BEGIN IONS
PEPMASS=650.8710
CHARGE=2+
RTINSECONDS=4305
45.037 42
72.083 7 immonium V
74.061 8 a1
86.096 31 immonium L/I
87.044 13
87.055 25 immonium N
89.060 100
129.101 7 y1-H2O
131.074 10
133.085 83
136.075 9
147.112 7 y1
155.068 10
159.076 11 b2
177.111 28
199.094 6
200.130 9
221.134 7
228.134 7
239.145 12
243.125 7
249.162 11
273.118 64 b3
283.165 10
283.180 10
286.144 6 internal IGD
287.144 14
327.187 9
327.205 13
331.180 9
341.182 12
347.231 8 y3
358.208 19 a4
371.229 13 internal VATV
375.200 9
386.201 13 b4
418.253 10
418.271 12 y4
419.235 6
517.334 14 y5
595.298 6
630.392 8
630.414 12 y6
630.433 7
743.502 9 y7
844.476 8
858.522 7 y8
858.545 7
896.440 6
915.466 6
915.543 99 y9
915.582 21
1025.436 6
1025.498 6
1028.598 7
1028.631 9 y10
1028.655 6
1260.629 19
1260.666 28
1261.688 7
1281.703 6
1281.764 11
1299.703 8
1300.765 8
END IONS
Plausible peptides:
  TGNIGDIIVATVK, probability 99%
Mods: none; Calculated monoisotopic mass: 1299.7398 Da; Precursor mass error: -9.5 ppm; Bond coverage: 10 of 12; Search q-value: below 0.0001; From protein: Large ribosomal subunit protein uL14 (rplN, A5VLJ5); Organism: Limosilactobacillus reuteri; Neutral mass: 1299.727 Da; Residues whose order the peaks leave open: T1-G2, T11-V12

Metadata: Sample details: organism: Lactobacillus reuteri; strain: ATCC 23272; material: cell pellet; time: 60 h growth; medium: MRS broth, anaerobic. The proteins were cleaved with trypsin. The experiment used TripleTOF 5600 as its mass spectrometer.